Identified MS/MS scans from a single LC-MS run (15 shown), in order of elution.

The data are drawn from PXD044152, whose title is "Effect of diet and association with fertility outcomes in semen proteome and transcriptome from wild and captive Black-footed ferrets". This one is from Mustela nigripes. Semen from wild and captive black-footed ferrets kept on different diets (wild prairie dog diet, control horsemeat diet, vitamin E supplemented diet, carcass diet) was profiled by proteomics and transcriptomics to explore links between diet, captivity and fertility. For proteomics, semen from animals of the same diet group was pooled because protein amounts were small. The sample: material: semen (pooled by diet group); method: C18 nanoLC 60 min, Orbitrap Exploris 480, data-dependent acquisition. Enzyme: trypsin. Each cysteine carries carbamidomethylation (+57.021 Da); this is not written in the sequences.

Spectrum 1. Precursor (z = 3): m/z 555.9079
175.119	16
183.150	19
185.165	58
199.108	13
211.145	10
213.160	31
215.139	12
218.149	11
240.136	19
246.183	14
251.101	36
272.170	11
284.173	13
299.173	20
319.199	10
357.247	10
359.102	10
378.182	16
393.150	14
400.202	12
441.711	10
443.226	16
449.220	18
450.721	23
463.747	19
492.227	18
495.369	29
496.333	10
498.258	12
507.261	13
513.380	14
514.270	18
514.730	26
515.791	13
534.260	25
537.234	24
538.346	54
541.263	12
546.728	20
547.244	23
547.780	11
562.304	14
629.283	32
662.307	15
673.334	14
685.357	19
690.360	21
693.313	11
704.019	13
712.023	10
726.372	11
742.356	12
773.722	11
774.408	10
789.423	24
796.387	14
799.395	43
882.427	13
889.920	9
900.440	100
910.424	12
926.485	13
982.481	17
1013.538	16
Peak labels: 218.149 [y(2)] | 359.102 [b(3)-CH4SO] | 378.182 [y(3)] | 449.220 [y(4)] | 463.747 [y(8)^2+] | 514.270 [y(9)^2+] | 562.304 [y(5)] | 673.334 [y(6)-NH3] | 690.360 [y(6)] | 693.313 [y(12)-H2O^2+] | 789.423 [y(7)] | 926.485 [y(8)]
Peptide: M[Oxidation]DCSETHVQLACAK
Probability: 90%
Runners-up: none in contention
Modifications: oxidation on M1 | Precursor mass error: +3.7 ppm | Order taken from the database: M1-E5, A13-K14

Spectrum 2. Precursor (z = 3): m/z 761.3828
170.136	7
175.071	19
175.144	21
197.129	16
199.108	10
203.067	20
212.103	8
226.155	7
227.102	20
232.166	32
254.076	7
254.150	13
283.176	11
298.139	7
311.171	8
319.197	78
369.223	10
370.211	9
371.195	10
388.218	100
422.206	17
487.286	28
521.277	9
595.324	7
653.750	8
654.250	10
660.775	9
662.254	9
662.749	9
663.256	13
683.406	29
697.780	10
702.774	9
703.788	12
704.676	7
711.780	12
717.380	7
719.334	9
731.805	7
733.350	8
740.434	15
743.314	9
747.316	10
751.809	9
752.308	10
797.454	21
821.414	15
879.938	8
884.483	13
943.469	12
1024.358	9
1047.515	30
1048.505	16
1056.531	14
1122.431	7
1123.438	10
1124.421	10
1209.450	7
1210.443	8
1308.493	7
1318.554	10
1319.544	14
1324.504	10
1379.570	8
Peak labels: 369.223 [y(3)] | 595.324 [y(5)] | 733.350 [b(8)-NH3] | 821.414 [y(7)] | 943.469 [y(18)^2+] | 1047.515 [y(9)] | 1056.531 [y(20)^2+]
Peptide: VAPEAGPQSAAQKPEPEPEPPR
Probability: 90%
Runners-up: none in contention
Modifications: none | Precursor mass error: -3.2 ppm | Order taken from the database: V1-A2, P3-E4, A5-K13, P14-E15, P16-E17, P18-E19, P20-R22

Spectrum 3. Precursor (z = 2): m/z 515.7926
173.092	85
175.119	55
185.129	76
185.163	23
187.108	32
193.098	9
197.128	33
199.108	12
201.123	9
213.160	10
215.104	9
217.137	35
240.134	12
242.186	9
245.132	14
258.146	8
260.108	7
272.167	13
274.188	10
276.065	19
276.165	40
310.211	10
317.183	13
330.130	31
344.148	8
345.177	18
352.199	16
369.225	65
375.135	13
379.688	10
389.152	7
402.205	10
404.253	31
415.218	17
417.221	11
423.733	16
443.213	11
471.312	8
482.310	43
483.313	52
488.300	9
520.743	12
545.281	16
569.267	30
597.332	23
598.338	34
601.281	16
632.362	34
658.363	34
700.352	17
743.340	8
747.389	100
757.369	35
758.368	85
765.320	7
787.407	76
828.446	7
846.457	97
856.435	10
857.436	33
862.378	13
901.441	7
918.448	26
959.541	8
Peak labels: 185.129 [b(2)] | 258.146 [y(2)-H2O] | 330.130 [int. VDD] | 344.148 [int. DDI] | 404.253 [y(3)] | 415.218 [y(7)-NH3^2+] | 423.733 [y(7)^2+] | 443.213 [int. LVDD] | 632.362 [y(5)] | 747.389 [y(6)] | 828.446 [y(7)-H2O] | 846.457 [y(7)] | 959.541 [y(8)]
Peptide: ALVDDIKEK
Probability: 98%
Runners-up: none in contention
Modifications: none | Precursor mass error: +0.0 ppm | Order taken from the database: D5-I6, K7-K9
Probably mixed in: LMELQNQR [z=2] - 175.119 [y(1)] | 245.132 [b(2)] | 417.221 [y(3)] | 545.281 [y(4)] | 658.363 [y(5)] | 787.407 [y(6)] | 918.448 [y(7)]

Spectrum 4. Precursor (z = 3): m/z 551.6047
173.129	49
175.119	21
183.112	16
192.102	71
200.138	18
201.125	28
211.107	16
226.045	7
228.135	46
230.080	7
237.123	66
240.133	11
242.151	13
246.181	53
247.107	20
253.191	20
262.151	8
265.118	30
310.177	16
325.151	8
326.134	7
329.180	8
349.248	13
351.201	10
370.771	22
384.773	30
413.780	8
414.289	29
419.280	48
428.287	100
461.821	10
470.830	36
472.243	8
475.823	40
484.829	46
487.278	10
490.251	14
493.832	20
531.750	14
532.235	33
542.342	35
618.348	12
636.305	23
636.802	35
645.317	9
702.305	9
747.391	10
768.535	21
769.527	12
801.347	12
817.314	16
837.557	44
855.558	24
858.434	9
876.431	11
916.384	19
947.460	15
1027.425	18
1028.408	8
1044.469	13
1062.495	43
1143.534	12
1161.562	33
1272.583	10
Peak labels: 237.123 [a(2)] | 246.181 [y(2)] | 247.107 [b(2)-H2O] | 265.118 [b(2)] | 329.180 [int. TVQ] | 472.243 [y(4)-H2O] | 490.251 [y(4)] | 531.750 [y(9)^2+] | 618.348 [y(5)] | 636.305 [y(11)-H2O^2+] | 636.802 [y(11)-NH3^2+] | 645.317 [y(11)^2+] | 747.391 [y(6)] | 876.431 [y(7)] | 947.460 [y(8)] | 1062.495 [y(9)] | 1161.562 [y(10)]
Peptide: YTVQVDAEEKEDVK
Probability: 99%
Runners-up: none in contention
Modifications: none | Precursor mass error: -1.1 ppm | Order taken from the database: Y1-T2, E11-D12, V13-K14

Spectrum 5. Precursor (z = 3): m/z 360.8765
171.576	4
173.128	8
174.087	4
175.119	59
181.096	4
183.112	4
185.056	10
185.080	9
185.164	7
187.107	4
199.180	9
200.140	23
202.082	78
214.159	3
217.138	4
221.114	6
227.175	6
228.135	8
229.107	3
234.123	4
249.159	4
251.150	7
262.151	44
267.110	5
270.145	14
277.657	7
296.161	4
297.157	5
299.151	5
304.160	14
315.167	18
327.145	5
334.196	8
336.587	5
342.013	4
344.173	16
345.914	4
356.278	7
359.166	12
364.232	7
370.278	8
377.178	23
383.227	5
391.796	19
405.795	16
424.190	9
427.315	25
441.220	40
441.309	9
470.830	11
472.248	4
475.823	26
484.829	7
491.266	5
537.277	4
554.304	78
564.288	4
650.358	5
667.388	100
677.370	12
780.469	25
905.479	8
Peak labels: 174.087 [int. SN-CO] | 175.119 [y(1)] | 187.107 [b(2)] | 199.180 [int. IL-CO] | 200.140 [int. NI-CO] | 202.082 [int. SN] | 221.114 [y(3)^2+] | 227.175 [int. IL] | 228.135 [int. NI] | 251.150 [int. LH] | 267.110 [int. HE] | 277.657 [y(4)^2+] | 297.157 [int. SNI-H2O] | 304.160 [y(2)] | 315.167 [int. SNI] | 334.196 [y(5)^2+] | 364.232 [int. LLH] | 424.190 [y(3)-NH3] | 441.220 [y(3)] | 537.277 [y(4)-NH3] | 554.304 [y(4)] | 650.358 [y(5)-NH3] | 667.388 [y(5)] | 780.469 [y(6)]
Peptide: VSNILLHER
Probability: 99%
Runners-up: none in contention
Modifications: none | Precursor mass error: -1.0 ppm | Order taken from the database: V1-S2

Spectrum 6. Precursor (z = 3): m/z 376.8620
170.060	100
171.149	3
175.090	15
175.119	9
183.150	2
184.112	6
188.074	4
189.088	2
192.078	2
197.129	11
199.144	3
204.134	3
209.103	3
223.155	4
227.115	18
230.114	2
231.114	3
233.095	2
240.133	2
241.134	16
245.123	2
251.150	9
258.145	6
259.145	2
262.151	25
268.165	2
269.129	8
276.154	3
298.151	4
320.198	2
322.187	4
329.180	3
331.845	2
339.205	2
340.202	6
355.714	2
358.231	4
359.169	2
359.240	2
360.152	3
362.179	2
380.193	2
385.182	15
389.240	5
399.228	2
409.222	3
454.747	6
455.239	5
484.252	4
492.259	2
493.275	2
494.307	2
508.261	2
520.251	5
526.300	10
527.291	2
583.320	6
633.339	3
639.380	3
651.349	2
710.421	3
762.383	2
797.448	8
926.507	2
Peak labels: 175.090 [a(2)] | 258.145 [y(2)-H2O] | 276.154 [y(2)] | 320.198 [y(5)^2+] | 355.714 [y(6)^2+] | 389.240 [y(3)] | 399.228 [y(7)^2+] | 454.747 [y(8)-H2O^2+] | 455.239 [y(8)-NH3^2+] | 526.300 [y(4)] | 639.380 [y(5)] | 710.421 [y(6)] | 797.448 [y(7)] | 926.507 [y(8)]
Peptide: AMESALHLEK
Probability: 99%
Runners-up: none in contention
Modifications: none | Precursor mass error: -0.3 ppm | Order taken from the database: A1-M2, E9-K10

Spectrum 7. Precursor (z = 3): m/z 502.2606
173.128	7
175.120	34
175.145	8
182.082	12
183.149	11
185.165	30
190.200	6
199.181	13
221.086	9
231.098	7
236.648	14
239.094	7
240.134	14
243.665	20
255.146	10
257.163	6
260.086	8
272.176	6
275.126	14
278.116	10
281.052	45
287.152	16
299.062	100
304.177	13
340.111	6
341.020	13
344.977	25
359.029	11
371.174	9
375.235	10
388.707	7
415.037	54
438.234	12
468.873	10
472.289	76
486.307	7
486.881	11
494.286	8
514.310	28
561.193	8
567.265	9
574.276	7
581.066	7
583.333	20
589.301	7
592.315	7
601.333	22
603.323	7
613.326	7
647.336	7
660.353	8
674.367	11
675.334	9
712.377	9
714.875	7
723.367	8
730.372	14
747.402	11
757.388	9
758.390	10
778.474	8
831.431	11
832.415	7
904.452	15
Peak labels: 175.120 [y(1)] | 236.648 [y(4)^2+] | 257.163 [y(2)-NH3] | 287.152 [b(2)-NH3] | 304.177 [b(2)] | 371.174 [int. PLC] | 375.235 [y(3)] | 472.289 [y(4)] | 514.310 [b(4)] | 601.333 [y(5)] | 730.372 [y(6)] | 757.388 [b(6)-H2O] | 831.431 [y(7)] | 904.452 [b(7)]
Peptide: FRPLCTEEPTVR
Probability: 90%
Runners-up: none in contention
Modifications: only the fixed ones | Precursor mass error: +6.4 ppm | Order taken from the database: F1-R2, P3-L4, T10-V11

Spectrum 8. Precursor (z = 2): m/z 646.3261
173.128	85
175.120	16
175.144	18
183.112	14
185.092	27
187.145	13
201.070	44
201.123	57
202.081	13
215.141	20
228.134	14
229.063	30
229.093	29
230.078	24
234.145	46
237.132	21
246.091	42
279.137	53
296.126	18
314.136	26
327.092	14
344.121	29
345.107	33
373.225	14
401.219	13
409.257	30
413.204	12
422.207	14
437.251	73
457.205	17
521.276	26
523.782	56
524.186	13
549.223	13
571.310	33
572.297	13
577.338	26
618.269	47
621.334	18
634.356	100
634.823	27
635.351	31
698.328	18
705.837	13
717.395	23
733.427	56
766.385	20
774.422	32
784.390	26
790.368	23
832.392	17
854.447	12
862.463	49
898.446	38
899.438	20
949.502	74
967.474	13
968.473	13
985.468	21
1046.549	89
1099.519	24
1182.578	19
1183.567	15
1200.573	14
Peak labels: 229.063 [b(2)-NH3] | 234.145 [y(2)] | 246.091 [b(2)] | 296.126 [int. PSE-H2O] | 314.136 [int. PSE] | 401.219 [int. VGPF] | 413.204 [int. PSEV] | 523.782 [y(10)^2+] | 572.297 [y(11)-NH3^2+] | 577.338 [y(5)] | 634.356 [y(6)] | 733.427 [y(7)] | 862.463 [y(8)] | 949.502 [y(9)] | 1046.549 [y(10)]
Peptide: MNPSEVGPFVSK
Probability: 90%
Runners-up: none in contention
Modifications: none | Precursor mass error: +7.6 ppm | Order taken from the database: M1-N2, P8-V10, S11-K12

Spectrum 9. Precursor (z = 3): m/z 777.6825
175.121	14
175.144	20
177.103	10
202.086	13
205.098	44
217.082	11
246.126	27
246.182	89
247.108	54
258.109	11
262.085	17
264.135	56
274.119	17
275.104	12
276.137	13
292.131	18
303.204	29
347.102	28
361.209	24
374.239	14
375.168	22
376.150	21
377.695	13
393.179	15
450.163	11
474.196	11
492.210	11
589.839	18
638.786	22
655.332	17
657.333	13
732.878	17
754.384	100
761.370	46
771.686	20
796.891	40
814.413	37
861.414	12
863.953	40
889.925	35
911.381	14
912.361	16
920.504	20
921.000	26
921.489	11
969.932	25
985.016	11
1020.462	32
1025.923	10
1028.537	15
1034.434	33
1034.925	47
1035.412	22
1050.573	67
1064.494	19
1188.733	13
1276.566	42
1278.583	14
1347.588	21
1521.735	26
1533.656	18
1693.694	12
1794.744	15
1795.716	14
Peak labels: 246.182 [y(2)] | 258.109 [int. GEA] | 264.135 [a(2)] | 274.119 [b(2)-H2O] | 275.104 [b(2)-NH3] | 292.131 [b(2)] | 347.102 [int. CGE] | 361.209 [y(3)] | 375.168 [b(3)-H2O] | 376.150 [b(3)-NH3] | 393.179 [b(3)] | 655.332 [y(10)^2+] | 761.370 [y(12)^2+] | 771.686 [parent-H2O^3+] | 796.891 [y(13)^2+] | 861.414 [y(14)^2+] | 889.925 [y(15)^2+] | 969.932 [y(16)^2+] | 1020.462 [y(17)^2+] | 1034.434 [b(17)-H2O^2+] | 1034.925 [b(17)-NH3^2+] | 1521.735 [y(12)]
Peptide: QYTCGEAPDYDRSQWLDVK
Probability: 99%
Runners-up: none in contention
Modifications: only the fixed ones | Precursor mass error: -0.7 ppm | Order taken from the database: Q1-Y2, P8-D9, Y10-L16, V18-K19

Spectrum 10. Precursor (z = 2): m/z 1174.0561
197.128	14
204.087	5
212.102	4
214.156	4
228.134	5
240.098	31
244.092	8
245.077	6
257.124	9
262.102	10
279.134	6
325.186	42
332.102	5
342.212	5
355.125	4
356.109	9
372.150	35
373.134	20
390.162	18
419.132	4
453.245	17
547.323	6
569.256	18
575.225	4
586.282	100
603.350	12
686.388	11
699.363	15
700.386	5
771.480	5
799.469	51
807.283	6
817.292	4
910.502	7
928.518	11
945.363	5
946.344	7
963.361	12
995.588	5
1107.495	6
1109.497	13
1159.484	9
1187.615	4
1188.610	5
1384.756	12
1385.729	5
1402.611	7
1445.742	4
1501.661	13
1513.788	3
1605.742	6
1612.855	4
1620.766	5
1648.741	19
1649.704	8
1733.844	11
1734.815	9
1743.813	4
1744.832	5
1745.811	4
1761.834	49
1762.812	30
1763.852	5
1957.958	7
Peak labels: 197.128 [int. PV] | 228.134 [int. VQ] | 244.092 [y(2)-H2O] | 245.077 [y(2)-NH3] | 257.124 [int. QQ] | 262.102 [y(2)] | 325.186 [int. PVQ] | 332.102 [int. CGN] | 372.150 [y(3)-H2O] | 373.134 [y(3)-NH3] | 390.162 [y(3)] | 419.132 [int. CGNS] | 453.245 [int. PVQQ] | 569.256 [y(5)-NH3] | 575.225 [b(6)] | 586.282 [y(5)] | 686.388 [int. PVKDVF] | 699.363 [y(6)] | 817.292 [b(8)-NH3] | 945.363 [b(9)-H2O] | 946.344 [b(9)-NH3] | 963.361 [b(9)] | 1159.484 [b(11)] | 1188.610 [y(10)] | 1384.756 [y(12)] | 1402.611 [b(13)] | 1501.661 [b(14)] | 1513.788 [y(13)] | 1612.855 [y(14)] | 1648.741 [b(15)] | 1743.813 [b(16)-H2O] | 1744.832 [b(16)-NH3] | 1761.834 [b(16)] | 1957.958 [b(18)]
Peptide: GVCGNSCVEPVKDVFLPVQQD
Probability: 99%
Runners-up: none in contention
Modifications: only the fixed ones | Precursor mass error: -0.3 ppm | Order taken from the database: G1-S6, P10-V11, K12-D13, P17-V18, Q20-D21

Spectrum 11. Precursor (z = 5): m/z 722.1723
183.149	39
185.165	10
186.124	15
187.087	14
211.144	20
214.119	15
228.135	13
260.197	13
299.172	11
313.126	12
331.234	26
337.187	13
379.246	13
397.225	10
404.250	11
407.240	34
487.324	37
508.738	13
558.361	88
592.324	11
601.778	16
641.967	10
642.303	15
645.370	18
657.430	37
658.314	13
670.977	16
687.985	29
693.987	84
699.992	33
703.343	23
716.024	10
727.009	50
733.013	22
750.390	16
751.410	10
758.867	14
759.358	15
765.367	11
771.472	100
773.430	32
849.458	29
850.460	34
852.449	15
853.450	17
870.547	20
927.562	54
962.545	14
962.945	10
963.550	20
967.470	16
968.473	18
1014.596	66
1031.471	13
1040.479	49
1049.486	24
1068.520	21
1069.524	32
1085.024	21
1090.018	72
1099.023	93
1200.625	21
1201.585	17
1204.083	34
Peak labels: 183.149 [int. PL-CO] | 186.124 [int. VN-CO] | 211.144 [int. PL] | 214.119 [int. VN] | 260.197 [y(2)] | 299.172 [int. AGVA] | 331.234 [y(3)] | 379.246 [a(4)] | 397.225 [int. PLW] | 407.240 [b(4)] | 487.324 [y(5)] | 508.738 [b(10)^2+] | 558.361 [y(6)] | 592.324 [y(12)-NH3^2+] | 601.778 [b(11)^2+] | 641.967 [b(18)^3+] | 642.303 [b(18)^3+ M+1] | 657.430 [y(7)] | 658.314 [b(12)^2+] | 670.977 [b(19)^3+] | 699.992 [b(20)^3+] | 733.013 [b(21)^3+] | 765.367 [b(22)^3+] | 771.472 [y(8)] | 870.547 [y(9)] | 927.562 [y(10)] | 1014.596 [y(11)] | 1040.479 [b(20)-H2O^2+] | 1049.486 [b(20)^2+] | 1090.018 [b(21)-H2O^2+] | 1099.023 [b(21)^2+] | 1204.083 [b(23)^2+]
Peptide: LGVHPASCHGWIIGEHGDSSVPLWSGVNVAGVALK
Probability: 99%
Runners-up: none in contention
Modifications: only the fixed ones | Precursor mass error: +1.4 ppm | Order taken from the database: L1-H4, P5-G10, I13-D18, G31-V32, L34-K35
Probably mixed in: NLHNITGVLMTDSDFVSAVK [z=3] - 228.135 [b(2)] | 404.250 [y(4)] | 750.390 [b(7)] | 849.458 [b(8)] | 852.449 [y(8)] | 962.545 [b(9)] | 967.470 [y(9)] | 1068.520 [y(10)]

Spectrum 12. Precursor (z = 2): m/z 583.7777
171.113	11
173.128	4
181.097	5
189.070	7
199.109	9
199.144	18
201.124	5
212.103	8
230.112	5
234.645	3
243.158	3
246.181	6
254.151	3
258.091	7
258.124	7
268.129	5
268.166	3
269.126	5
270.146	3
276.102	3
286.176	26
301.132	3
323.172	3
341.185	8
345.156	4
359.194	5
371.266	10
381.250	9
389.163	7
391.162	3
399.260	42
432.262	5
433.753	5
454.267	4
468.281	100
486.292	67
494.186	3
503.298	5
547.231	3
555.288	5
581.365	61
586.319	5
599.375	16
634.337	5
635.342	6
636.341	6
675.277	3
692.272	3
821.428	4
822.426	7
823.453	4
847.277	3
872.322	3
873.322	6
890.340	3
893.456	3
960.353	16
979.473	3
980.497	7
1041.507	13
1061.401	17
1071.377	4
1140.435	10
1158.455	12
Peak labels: 189.070 [b(2)] | 246.181 [y(2)] | 258.091 [b(3)-H2O] | 276.102 [b(3)] | 432.262 [y(3)] | 503.298 [y(4)] | 634.337 [y(5)]
Peptide: GMSAWMAWVK
Probability: 90%
Runners-up: none in contention
Modifications: none | Precursor mass error: -0.4 ppm | Order taken from the database: G1-M2, A4-W5, V9-K10

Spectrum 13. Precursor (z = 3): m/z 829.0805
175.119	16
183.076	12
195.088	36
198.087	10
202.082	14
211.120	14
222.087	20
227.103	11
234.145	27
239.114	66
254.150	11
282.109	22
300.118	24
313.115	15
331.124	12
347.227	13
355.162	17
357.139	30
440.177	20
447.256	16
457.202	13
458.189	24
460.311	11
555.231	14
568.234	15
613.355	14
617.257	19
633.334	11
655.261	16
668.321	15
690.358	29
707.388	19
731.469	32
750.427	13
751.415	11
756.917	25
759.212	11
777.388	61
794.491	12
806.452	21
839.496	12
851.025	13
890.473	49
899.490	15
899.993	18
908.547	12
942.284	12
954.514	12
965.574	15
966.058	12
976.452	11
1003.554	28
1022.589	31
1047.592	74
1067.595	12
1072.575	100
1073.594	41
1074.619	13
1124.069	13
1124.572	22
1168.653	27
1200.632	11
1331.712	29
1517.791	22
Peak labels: 211.120 [a(2)] | 239.114 [b(2)] | 839.496 [y(7)] | 954.514 [y(8)] | 1067.595 [y(9)] | 1124.069 [y(18)^2+] | 1124.572 [y(18)^2+ M+1] | 1168.653 [y(10)] | 1331.712 [y(11)] | 1517.791 [y(12)]
Peptide: THPEQFDLWYTLDRPPVGWK
Probability: 90%
Runners-up: none in contention
Modifications: none | Precursor mass error: -1.2 ppm | Order taken from the database: T1-H2, P3-L8, R14-K20

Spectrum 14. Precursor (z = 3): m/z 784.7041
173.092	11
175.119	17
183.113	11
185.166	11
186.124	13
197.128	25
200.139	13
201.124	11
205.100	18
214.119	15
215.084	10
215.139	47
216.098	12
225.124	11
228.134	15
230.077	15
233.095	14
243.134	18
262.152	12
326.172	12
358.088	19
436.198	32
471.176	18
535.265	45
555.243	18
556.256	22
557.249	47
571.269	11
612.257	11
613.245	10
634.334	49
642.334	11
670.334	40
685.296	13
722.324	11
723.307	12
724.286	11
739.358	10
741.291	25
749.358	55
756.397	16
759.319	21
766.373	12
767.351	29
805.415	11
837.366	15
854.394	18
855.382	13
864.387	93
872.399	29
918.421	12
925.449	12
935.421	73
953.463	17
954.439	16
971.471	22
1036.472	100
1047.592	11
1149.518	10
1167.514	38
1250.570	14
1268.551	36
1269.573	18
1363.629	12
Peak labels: 173.092 [int. TA] | 175.119 [y(1)] | 205.100 [int. TM-CO] | 215.084 [int. TM-H2O] | 215.139 [a(2)] | 216.098 [int. TN] | 225.124 [b(2)-H2O] | 230.077 [int. ND] | 233.095 [int. TM] | 243.134 [b(2)] | 326.172 [b(3)-H2O] | 436.198 [y(3)] | 535.265 [y(4)] | 555.243 [b(5)-H2O] | 612.257 [b(6)-H2O] | 613.245 [b(6)-NH3] | 634.334 [y(5)] | 749.358 [y(6)] | 759.319 [b(7)] | 854.394 [b(8)-H2O] | 855.382 [b(8)-NH3] | 864.387 [y(7)] | 872.399 [b(8)] | 935.421 [y(8)] | 953.463 [b(9)-H2O] | 954.439 [b(9)-NH3] | 971.471 [b(9)] | 1036.472 [y(9)] | 1149.518 [y(10)-H2O] | 1167.514 [y(10)] | 1268.551 [y(11)] | 1363.629 [y(12)-H2O]
Peptide: ELTNDGELVLTMTADDVVCTR
Probability: 99%
Runners-up: none in contention
Modifications: only the fixed ones | Precursor mass error: -3.4 ppm | Order taken from the database: E1-L2, T3-E7, C19-T20

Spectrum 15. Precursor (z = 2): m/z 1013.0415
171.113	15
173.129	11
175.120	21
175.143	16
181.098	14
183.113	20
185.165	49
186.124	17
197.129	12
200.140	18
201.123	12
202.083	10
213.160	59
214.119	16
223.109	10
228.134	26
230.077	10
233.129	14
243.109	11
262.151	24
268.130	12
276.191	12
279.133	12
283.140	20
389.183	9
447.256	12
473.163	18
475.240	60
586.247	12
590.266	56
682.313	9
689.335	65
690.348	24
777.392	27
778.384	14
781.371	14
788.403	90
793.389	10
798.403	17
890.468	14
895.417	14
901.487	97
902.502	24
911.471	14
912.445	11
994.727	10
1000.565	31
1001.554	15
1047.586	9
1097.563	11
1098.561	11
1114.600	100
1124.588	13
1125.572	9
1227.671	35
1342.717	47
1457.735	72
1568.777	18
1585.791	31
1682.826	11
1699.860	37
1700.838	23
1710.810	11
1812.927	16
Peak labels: 175.120 [y(1)] | 185.165 [a(2)] | 186.124 [int. NV-CO] | 200.140 [int. LN-CO] | 213.160 [b(2)] | 214.119 [int. NV] | 228.134 [int. LN] | 243.109 [int. NQ] | 473.163 [int. NQDD] | 475.240 [y(3)] | 590.266 [y(4)] | 689.335 [y(5)] | 781.371 [b(7)-NH3] | 788.403 [y(6)] | 793.389 [y(13)^2+] | 798.403 [b(7)] | 901.487 [y(7)] | 911.471 [b(8)] | 1000.565 [y(8)] | 1097.563 [y(9)-NH3] | 1098.561 [y(9)-NH3 M+1] | 1114.600 [y(9)] | 1124.588 [b(10)] | 1227.671 [y(10)] | 1342.717 [y(11)] | 1457.735 [y(12)] | 1568.777 [y(13)-NH3] | 1585.791 [y(13)] | 1682.826 [y(14)-NH3] | 1699.860 [y(14)] | 1812.927 [y(15)]
Peptide: VLLNQDDINVIVVDWNR
Probability: 99%
Runners-up: none in contention
Modifications: none | Precursor mass error: -0.3 ppm | Order taken from the database: V1-L2, W15-N16